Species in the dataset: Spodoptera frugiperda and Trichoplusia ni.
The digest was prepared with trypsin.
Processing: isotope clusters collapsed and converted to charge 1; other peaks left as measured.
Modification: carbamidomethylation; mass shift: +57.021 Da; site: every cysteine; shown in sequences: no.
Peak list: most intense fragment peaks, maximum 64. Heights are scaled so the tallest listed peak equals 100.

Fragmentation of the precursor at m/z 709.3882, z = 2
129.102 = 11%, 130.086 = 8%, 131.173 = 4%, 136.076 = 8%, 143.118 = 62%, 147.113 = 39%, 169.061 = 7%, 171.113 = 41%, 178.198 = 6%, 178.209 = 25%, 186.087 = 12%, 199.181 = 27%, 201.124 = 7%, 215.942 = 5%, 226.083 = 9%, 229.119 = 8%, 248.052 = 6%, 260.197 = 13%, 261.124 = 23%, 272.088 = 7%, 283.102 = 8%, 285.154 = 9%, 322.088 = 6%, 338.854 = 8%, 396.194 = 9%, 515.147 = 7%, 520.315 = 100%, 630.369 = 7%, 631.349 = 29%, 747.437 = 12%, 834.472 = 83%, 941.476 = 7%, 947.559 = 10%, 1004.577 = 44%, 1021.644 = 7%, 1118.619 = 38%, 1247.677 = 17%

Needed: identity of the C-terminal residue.
Residue: lysine (K).

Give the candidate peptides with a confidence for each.
AVENGLSVQPYIK [near certain]

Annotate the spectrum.
y4 (520.315); y7 (834.472); a2 (143.118); y9 (1004.577); b2 (171.113); y1 (147.113); y10 (1118.619); y5-NH3 (631.349); internal PY (261.124); y11 (1247.677); y2 (260.197); y6 (747.437); y1-H2O (129.102); y8 (947.559); internal NGL (285.154); y1-NH3 (130.086); internal VE (229.119); Y immonium (136.076); internal LS (201.124)

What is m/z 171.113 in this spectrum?
That peak, m/z 171.113, is b2: the first 2 residues (AV), charge 1+.

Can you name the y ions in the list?
y1, y2, y4, y6, y7, y8, y9, y10 and y11.